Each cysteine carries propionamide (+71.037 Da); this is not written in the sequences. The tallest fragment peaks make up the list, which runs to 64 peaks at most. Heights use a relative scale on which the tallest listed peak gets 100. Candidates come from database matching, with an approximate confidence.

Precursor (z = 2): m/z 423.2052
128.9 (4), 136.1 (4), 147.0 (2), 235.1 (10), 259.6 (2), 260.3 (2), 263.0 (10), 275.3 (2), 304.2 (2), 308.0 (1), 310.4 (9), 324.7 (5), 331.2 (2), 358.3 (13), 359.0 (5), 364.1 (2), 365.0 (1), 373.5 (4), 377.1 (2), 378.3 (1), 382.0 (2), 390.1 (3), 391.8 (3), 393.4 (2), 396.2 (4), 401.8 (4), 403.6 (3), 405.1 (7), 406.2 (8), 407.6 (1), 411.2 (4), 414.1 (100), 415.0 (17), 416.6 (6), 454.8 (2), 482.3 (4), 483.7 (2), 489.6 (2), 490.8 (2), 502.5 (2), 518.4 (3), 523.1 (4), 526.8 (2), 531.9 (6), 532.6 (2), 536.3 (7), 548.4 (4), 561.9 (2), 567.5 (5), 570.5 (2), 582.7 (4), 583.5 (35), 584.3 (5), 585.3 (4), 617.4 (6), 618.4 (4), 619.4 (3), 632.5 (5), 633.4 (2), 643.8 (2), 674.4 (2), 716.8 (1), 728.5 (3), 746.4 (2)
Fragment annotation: {"136.1": "Y immonium", "235.1": "a2", "263.0": "b2", "310.4": "y2", "414.1": "p-H2O(2+)", "482.3": "y4", "518.4": "b5-H2O", "536.3": "b5", "583.5": "y5", "584.3": "y5+i", "728.5": "y6-H2O"}
Leading candidate: VYTGDYK
Confidence in the match: 95%
Calculated monoisotopic mass: 844.3967 Da
Mass error: -1.0 ppm
Intensity explained: 51%
Bonds covered: 3 of 6
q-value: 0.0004
Protein match: D-alanine--D-alanine ligase (ddl, A0A4P9CAF5)
Protein's organism: Eubacterium maltosivorans
Order taken from the database: V1-Y2, G4-D5, Y6-K7

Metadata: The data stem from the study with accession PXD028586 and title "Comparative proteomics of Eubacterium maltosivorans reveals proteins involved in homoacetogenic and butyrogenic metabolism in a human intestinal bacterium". Species: Eubacterium maltosivorans. Recorded for this sample: material: cells; time: late exponential phase. Digestion of the proteins employed trypsin. These are CID spectra acquired on LTQ Orbitrap. The fragment scans are low resolution (about ±0.5 m/z).